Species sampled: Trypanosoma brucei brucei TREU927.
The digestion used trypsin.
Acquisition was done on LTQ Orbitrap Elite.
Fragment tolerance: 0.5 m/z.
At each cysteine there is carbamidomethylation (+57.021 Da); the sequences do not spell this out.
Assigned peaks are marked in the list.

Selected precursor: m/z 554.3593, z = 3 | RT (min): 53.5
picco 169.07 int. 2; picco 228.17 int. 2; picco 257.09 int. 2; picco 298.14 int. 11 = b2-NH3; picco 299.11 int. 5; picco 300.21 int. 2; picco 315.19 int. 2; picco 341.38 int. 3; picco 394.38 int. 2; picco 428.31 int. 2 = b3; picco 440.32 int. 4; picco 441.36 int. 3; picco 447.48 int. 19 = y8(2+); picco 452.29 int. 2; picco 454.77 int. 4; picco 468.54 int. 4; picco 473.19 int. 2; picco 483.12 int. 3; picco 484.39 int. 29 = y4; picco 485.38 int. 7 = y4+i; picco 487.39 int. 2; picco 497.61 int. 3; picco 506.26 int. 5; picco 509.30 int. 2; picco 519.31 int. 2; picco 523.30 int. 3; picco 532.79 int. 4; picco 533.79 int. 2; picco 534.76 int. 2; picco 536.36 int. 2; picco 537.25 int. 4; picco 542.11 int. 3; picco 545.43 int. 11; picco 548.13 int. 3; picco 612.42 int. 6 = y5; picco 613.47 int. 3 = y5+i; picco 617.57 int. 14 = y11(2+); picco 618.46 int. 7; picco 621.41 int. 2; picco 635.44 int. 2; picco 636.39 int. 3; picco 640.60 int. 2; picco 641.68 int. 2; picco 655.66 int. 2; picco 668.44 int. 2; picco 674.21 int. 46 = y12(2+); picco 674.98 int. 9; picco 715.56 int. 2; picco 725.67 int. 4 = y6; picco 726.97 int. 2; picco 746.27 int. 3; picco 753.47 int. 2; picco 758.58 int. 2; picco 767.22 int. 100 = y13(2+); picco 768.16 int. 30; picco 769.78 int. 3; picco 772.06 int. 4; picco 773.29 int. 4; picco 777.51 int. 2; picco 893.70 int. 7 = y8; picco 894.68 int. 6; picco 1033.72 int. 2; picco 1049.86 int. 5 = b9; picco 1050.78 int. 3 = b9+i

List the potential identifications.
KWLLNLPALKPLVR, probability 99%

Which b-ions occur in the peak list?
b3 and b9.

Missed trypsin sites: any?
It contains 1, located after K1.

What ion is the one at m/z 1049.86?
Peak at m/z 1049.86, assigned b9: the first 9 residues (KWLLNLPAL), charge 1+.